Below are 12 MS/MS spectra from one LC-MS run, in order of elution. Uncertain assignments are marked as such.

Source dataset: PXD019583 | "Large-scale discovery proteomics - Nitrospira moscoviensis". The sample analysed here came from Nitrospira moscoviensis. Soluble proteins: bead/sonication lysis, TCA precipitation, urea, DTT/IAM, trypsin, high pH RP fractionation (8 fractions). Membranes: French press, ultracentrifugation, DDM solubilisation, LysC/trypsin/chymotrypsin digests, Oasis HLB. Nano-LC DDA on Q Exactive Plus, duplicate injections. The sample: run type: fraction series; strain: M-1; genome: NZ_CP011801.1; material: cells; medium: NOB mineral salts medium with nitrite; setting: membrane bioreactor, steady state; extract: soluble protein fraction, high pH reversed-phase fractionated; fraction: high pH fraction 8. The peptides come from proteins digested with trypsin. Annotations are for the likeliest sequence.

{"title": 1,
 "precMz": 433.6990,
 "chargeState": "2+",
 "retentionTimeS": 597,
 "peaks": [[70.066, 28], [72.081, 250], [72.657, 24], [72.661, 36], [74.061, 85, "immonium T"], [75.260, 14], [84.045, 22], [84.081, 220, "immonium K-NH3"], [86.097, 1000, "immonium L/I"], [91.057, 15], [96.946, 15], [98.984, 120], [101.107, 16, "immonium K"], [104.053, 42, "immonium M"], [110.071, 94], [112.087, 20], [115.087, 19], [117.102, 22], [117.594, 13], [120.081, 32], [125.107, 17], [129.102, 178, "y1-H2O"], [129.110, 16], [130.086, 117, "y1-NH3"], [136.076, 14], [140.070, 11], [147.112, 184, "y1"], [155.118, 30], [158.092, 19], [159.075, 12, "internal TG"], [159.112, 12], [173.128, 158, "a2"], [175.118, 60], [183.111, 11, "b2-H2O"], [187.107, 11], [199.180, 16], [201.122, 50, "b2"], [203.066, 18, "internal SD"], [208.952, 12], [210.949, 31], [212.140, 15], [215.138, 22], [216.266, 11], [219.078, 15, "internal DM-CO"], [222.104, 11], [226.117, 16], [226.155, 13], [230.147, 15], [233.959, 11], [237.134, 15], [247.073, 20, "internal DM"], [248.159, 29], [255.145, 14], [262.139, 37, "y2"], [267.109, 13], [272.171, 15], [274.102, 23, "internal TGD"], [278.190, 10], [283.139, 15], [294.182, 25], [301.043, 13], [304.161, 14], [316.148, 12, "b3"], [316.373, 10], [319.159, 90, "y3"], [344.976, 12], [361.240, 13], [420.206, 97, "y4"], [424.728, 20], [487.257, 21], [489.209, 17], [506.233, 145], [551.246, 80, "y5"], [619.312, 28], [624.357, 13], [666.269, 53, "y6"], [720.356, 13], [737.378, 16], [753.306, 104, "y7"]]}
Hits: {"LSDMTGDK": "high, 99%"}
Theoretical neutral mass: 865.3851 Da | Cleavages seen: 7 of 7

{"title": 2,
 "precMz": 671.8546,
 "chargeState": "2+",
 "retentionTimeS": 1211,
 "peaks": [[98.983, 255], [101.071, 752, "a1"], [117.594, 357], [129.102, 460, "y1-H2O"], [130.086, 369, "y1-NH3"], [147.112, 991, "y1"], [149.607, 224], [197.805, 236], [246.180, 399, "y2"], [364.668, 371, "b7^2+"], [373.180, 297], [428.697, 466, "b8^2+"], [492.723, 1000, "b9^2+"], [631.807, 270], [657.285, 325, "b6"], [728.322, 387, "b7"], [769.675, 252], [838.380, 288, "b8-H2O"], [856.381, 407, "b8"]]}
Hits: {"QRGAEDAQQLVK": "high, 99%"}
Theoretical neutral mass: 1341.7001 Da | Cleavages seen: 6 of 11

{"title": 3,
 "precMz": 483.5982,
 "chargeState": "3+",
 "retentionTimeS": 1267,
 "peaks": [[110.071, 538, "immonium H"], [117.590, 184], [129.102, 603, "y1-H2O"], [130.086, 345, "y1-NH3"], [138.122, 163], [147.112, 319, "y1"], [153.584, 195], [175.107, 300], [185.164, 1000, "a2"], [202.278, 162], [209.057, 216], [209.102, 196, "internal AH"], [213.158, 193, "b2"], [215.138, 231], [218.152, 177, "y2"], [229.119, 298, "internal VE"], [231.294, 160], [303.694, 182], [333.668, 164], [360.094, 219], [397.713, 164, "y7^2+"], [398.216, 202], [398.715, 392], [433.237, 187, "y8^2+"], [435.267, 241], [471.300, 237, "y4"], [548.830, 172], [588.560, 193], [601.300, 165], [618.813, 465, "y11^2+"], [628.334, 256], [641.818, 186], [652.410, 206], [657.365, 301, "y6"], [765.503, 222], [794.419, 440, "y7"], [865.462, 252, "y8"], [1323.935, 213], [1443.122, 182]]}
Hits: {"LVELEAHADRPAK": "high, 99%"}
Theoretical neutral mass: 1447.7783 Da | Cleavages seen: 7 of 12

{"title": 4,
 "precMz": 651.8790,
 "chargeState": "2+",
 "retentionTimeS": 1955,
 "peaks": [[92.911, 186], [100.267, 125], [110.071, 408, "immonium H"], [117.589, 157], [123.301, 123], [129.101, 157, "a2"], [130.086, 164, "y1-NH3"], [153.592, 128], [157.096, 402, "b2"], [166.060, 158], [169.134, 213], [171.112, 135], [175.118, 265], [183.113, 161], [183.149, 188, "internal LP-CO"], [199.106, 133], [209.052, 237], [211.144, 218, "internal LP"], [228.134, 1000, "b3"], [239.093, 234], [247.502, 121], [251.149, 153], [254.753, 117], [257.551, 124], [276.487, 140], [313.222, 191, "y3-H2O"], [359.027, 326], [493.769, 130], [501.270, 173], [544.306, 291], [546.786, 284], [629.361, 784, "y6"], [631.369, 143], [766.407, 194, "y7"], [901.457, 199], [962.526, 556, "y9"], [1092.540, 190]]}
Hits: {"VGALPVHPSNALK": "fairly high, 90%"}
Theoretical neutral mass: 1301.7456 Da | Cleavages seen: 5 of 12

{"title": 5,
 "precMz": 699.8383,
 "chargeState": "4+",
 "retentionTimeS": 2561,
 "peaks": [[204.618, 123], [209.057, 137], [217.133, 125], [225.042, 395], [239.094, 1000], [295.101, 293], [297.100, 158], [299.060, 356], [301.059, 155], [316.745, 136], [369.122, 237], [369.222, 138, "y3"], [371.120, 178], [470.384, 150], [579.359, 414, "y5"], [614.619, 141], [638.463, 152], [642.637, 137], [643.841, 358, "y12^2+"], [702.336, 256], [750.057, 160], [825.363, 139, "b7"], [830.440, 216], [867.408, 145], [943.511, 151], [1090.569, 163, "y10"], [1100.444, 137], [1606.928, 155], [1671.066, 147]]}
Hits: {"TPPDREEPSEVDGTPVSASHEPLPPR": "low, 60%"}

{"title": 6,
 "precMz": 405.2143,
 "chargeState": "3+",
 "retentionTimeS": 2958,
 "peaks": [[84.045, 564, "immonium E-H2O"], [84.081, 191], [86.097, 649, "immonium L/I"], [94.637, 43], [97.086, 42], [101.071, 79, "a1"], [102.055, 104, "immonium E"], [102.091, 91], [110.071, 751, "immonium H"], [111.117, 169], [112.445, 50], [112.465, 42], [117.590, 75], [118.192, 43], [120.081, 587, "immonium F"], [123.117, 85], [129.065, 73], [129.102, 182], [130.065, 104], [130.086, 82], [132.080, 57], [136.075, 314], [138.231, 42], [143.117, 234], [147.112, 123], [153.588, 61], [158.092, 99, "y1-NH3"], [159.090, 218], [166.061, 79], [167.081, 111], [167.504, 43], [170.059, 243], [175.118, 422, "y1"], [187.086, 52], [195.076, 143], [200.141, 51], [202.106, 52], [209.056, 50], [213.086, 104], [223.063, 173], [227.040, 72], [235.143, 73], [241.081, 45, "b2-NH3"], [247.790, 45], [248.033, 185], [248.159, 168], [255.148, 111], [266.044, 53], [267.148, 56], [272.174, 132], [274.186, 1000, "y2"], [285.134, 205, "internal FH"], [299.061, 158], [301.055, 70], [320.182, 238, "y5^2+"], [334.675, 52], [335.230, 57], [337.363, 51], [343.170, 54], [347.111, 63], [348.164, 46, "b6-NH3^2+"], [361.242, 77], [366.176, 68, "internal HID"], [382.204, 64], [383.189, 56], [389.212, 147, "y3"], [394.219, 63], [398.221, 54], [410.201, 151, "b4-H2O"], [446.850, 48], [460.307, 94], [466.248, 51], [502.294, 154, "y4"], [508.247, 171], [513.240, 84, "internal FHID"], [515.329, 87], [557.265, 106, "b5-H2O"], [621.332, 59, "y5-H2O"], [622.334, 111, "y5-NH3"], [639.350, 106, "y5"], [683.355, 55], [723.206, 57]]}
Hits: {"QEGIFHIDVR": "high, 99%"}
Theoretical neutral mass: 1212.6251 Da | Cleavages seen: 5 of 9

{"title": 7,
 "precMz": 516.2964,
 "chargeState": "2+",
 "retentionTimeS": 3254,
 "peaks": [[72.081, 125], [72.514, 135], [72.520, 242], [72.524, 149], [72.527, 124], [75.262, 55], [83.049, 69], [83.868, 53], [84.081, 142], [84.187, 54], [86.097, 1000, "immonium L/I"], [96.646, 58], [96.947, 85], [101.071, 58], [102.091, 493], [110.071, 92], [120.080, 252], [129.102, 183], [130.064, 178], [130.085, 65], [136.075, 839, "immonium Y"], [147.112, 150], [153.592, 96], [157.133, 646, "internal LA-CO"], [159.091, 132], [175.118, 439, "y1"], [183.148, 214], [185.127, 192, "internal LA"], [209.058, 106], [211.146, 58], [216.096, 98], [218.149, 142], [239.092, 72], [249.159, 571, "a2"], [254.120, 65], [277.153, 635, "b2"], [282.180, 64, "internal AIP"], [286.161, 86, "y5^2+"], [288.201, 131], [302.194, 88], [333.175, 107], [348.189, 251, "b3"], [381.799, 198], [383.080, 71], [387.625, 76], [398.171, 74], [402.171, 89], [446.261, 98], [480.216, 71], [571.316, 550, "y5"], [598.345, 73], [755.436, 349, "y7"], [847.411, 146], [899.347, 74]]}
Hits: {"YLAIPLADR": "high, 98%"}
Theoretical neutral mass: 1030.5811 Da | Cleavages seen: 4 of 8

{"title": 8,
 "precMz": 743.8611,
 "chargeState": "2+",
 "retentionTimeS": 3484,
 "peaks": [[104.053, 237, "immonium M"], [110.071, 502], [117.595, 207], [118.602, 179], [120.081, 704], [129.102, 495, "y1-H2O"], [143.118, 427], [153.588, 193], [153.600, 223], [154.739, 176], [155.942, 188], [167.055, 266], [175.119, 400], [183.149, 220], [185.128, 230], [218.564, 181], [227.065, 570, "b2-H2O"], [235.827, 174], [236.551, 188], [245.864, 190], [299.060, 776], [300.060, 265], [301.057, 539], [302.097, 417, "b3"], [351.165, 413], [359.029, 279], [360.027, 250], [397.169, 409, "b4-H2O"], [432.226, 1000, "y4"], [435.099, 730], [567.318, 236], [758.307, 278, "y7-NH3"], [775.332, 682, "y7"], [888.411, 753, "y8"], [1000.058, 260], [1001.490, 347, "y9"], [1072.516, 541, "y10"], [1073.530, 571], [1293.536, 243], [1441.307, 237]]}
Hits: {"EDGIALINNDGPMK": "fairly high, 90%"}
Theoretical neutral mass: 1485.7133 Da | Cleavages seen: 6 of 13

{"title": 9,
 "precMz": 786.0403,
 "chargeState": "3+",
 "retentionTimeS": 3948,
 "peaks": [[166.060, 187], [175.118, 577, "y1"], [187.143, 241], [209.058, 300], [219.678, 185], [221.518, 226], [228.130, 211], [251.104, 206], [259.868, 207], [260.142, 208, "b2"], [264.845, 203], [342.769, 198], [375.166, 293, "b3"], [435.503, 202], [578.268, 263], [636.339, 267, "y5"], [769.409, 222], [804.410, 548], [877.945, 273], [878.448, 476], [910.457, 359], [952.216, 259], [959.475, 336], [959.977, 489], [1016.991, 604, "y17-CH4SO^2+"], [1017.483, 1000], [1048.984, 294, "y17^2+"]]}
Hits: {"MKDYFAM[Oxidation]VYANRVDVYAQR": "low, 60%"}

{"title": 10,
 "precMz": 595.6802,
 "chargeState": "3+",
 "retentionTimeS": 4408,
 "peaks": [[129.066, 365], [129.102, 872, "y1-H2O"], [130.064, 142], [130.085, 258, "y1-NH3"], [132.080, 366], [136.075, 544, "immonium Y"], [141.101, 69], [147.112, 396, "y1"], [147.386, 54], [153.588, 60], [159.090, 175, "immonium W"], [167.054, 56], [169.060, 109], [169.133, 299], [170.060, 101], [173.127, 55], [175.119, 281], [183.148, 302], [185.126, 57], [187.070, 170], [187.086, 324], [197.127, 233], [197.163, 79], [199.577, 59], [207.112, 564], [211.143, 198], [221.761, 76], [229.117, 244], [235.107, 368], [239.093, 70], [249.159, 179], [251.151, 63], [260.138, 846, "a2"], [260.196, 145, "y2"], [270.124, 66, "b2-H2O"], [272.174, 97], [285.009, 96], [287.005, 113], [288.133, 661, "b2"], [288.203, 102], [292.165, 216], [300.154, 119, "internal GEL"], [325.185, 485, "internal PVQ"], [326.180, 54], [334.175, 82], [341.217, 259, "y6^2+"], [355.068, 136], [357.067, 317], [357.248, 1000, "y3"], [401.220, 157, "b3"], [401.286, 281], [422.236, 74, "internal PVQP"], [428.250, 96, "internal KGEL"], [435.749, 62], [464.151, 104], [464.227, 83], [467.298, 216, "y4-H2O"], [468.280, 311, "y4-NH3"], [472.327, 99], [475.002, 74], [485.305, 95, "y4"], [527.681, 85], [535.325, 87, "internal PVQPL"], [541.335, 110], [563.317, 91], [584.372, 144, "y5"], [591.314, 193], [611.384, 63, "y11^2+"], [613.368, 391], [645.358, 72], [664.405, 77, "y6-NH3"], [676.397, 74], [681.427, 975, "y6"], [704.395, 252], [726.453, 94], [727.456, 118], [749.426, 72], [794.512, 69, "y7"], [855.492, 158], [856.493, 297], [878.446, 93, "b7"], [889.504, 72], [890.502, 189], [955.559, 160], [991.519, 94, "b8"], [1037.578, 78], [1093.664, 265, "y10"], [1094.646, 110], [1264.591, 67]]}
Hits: {"TWIYKGELLPVQPLK": "high, 99%"}
Theoretical neutral mass: 1784.0236 Da | Cleavages seen: 12 of 14
Probable second peptide in the scan: AYVEIPDIIR [z=2] - y1 175.119, b2 235.107, y2 288.203, b3 334.175, y3 401.286, y5 613.368, y6 726.453, y7 855.492

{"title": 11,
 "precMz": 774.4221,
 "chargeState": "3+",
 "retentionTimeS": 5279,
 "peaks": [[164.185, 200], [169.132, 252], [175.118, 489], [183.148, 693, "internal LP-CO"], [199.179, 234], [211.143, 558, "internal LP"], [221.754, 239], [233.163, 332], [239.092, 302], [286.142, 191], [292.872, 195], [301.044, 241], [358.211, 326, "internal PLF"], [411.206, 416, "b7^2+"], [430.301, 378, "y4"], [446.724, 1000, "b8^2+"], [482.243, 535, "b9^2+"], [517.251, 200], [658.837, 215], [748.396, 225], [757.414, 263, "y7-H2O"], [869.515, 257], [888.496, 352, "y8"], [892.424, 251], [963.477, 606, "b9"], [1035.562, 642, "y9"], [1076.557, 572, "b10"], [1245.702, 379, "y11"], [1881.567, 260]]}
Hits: {"FSHAHLQAALPLFLETDGLLK": "fairly high, 90%"}
Theoretical neutral mass: 2320.2580 Da | Cleavages seen: 7 of 20

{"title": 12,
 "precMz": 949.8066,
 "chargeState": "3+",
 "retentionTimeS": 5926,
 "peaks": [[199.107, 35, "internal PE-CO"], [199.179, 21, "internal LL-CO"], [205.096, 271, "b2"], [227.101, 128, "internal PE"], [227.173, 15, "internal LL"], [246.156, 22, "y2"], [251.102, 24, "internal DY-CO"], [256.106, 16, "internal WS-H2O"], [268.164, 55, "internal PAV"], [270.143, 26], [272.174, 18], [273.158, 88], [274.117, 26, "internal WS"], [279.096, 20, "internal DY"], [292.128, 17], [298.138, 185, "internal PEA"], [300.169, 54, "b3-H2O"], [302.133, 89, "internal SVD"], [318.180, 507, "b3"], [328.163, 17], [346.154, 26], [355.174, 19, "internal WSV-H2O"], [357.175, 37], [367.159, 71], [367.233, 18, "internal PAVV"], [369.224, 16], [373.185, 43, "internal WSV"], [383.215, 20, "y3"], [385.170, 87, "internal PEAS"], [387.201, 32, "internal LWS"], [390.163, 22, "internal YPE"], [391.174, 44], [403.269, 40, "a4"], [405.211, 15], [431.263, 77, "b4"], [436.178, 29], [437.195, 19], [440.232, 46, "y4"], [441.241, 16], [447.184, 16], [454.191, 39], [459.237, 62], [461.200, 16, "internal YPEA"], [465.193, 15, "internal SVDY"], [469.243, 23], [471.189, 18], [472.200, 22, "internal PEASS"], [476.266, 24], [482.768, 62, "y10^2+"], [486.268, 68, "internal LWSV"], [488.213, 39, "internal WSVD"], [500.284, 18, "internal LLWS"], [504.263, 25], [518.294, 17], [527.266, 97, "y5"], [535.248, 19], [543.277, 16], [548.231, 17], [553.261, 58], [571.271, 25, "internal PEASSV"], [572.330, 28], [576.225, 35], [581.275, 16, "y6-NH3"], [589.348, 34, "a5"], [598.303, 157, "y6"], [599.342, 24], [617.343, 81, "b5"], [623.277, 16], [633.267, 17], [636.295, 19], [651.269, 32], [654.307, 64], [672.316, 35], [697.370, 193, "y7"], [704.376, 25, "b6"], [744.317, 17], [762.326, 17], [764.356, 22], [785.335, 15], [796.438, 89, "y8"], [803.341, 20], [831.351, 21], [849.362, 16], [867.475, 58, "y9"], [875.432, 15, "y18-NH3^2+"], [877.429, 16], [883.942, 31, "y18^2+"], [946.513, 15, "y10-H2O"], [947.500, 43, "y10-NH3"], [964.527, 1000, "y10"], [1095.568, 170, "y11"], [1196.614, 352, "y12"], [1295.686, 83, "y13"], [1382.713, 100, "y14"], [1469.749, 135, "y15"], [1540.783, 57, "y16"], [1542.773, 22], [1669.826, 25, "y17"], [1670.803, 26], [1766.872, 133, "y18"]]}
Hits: {"GFLLWSVDYPEASSVTMPAVVASGHAR": "high, 99%"}
Theoretical neutral mass: 2846.4061 Da | Cleavages seen: 22 of 26